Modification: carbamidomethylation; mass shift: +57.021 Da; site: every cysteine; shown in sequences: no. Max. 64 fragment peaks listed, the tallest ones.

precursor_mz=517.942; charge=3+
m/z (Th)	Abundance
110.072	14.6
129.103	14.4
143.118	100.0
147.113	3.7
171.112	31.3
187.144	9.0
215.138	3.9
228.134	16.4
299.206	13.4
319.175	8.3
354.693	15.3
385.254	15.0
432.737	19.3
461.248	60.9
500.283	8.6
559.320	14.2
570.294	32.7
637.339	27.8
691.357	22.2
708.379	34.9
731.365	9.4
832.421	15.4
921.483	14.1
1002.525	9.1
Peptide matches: {"AVLEHGITGNGEVQK": 0.90}
Mods: none
Elemental formula: C66H110N20O23
Explained intensity: 52%
Bond coverage: 6 of 14
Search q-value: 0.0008
Neutral mass: 1550.804 Da
Residues the ladder does not order: A1-V2, L3-E4, G6-I7, G9-Q14
Peak annotations: 110.072: imm. H | 129.103: y1-H2O | 143.118: a2 | 147.113: y1 | 171.112: b2 | 187.144: internal IT-CO | 215.138: internal IT | 570.294: y11++ | 691.357: y13++ | 731.365: y7 | 832.421: y8 | 1002.525: y10
Probably co-isolated: IGGVAHDLPR [z=2] - 228.134: b3 | 385.254: y3 | 500.283: y4 | 637.339: y5 | 708.379: y6

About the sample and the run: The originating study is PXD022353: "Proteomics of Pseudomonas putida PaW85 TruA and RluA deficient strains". Taxon: Pseudomonas putida KT2440. Sample conditions: strain: PaW85 (KT2440 isogenic); material: whole cells; genotype: wild type; medium: M9 glucose + casamino acids; time: mid-log phase. Proteolysis was carried out with trypsin. Acquisition was done on LTQ Orbitrap XL.